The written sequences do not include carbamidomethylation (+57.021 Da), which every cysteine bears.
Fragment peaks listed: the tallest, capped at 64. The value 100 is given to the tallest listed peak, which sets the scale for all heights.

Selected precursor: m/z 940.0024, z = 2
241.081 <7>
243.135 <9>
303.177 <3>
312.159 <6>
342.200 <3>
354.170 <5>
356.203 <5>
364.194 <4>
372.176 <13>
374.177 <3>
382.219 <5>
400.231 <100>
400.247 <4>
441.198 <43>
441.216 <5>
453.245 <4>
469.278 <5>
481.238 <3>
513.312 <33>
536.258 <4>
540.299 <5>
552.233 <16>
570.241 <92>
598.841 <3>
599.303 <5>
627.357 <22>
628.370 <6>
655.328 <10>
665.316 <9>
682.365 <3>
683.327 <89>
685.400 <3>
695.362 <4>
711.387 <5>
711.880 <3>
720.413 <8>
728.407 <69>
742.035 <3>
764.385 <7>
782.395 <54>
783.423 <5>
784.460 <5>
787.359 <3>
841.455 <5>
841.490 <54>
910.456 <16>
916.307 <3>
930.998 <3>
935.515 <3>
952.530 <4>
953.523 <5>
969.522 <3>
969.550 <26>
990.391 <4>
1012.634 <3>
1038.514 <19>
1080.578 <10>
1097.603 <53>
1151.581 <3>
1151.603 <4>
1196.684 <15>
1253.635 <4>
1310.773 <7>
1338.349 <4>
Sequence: [Gln->pyro-Glu]-QSLEELVQQLTNLPQR
Probability: 99%
Mods: cyclisation to pyroglutamate on the N-terminus | Molecular formula: C81H135N23O28 | Calculated monoisotopic mass: 1877.9847 Da | Precursor mass error: +3.0 ppm | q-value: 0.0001 | Order not fixed by the main ion series: Q1-L3, Q15-R16
Ion assignments: 400.231 [y3] | 570.241 [b5] | 683.327 [b6] | 728.407 [y6] | 782.395 [b7] | 841.490 [y7] | 1097.603 [y9] | 441.198 [b4] | 513.312 [y4] | 969.550 [y8] | 627.357 [y5] | 1038.514 [b9] | 910.456 [b8] | 552.233 [b5-H2O] | 1196.684 [y10] | 372.176 [internal LEE] | 1080.578 [y9-NH3] | 655.328 [a6] | 243.135 [internal LE] | 665.316 [b6-H2O] | 764.385 [b7-H2O] | 312.159 [b3] | 711.387 [y6-NH3] | 469.278 [internal LVQQ] | 540.299 [y9-H2O²⁺] | 382.219 [y3-H2O] | 1151.603 [b10] | 453.245 [internal NLPQ] | 952.530 [y8-NH3] | 303.177 [y2] | 598.841 [y10²⁺] | 342.200 [internal ELV] | 930.998 [p-H2O²⁺]

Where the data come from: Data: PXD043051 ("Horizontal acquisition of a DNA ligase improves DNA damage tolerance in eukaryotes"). organism=Adineta vaga. Sample conditions: material: whole animal soluble protein extract. Protein cleavage by trypsin. The mass spectrometer used for acquisition was timsTOF Pro.